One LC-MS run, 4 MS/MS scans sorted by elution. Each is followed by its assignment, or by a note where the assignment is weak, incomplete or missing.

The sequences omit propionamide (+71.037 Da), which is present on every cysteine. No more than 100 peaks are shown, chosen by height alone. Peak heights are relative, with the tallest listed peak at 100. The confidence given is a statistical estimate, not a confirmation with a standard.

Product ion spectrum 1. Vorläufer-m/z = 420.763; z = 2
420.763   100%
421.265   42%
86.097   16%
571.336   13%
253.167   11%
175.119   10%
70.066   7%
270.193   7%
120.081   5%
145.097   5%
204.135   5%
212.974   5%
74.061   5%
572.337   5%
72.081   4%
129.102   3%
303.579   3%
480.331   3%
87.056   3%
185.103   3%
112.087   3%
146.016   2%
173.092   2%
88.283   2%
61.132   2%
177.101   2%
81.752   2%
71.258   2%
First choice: unknown

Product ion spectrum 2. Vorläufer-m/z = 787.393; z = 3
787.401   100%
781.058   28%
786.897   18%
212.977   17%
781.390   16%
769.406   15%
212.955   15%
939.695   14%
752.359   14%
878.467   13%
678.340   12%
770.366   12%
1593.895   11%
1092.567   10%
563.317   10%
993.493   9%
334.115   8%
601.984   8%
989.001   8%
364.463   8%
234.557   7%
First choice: no reliable match

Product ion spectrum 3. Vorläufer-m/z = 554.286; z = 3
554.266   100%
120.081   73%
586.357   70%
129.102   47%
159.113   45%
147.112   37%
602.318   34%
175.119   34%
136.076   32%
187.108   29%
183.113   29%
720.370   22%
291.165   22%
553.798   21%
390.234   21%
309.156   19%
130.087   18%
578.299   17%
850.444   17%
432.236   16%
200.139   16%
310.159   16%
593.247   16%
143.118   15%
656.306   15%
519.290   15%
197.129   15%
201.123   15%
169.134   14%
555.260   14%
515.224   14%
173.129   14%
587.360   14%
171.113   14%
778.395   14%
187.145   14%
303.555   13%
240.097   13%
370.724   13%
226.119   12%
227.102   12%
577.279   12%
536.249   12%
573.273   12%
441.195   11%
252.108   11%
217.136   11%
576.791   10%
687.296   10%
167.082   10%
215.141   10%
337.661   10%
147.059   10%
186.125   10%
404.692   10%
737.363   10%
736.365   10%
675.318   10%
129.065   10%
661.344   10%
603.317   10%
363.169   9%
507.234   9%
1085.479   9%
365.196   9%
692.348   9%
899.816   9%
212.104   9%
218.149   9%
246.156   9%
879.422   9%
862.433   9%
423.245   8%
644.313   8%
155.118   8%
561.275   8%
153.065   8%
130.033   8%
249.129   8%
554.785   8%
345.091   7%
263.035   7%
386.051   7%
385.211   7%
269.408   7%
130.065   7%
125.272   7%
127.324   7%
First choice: not identified

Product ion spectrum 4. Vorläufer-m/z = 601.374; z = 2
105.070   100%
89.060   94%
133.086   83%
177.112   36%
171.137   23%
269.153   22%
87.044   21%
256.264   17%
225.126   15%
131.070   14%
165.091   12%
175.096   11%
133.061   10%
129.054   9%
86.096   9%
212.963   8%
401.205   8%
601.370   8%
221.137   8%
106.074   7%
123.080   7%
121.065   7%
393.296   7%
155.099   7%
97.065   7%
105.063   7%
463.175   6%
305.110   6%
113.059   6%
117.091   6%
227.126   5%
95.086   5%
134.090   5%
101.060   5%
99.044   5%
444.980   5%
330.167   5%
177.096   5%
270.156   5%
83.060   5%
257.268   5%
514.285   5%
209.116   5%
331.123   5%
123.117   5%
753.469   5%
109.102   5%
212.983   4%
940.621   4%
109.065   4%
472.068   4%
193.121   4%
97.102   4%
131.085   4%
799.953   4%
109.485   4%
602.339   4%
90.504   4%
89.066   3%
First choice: KPFIVKARDK - 25%; or something else - 75%
Annotated peaks: b8+ at 940.621 | L/I immonium at 86.096

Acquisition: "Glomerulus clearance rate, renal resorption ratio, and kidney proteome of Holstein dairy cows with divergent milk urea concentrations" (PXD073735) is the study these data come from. Material from Bos taurus was analysed. Experimental condition: strain: German Holstein; material: kidney cortex and medulla; medium: total mixed ration, 15% crude protein. The enzyme used for digestion was trypsin. Tandem mass spectra were obtained on Q Exactive HF.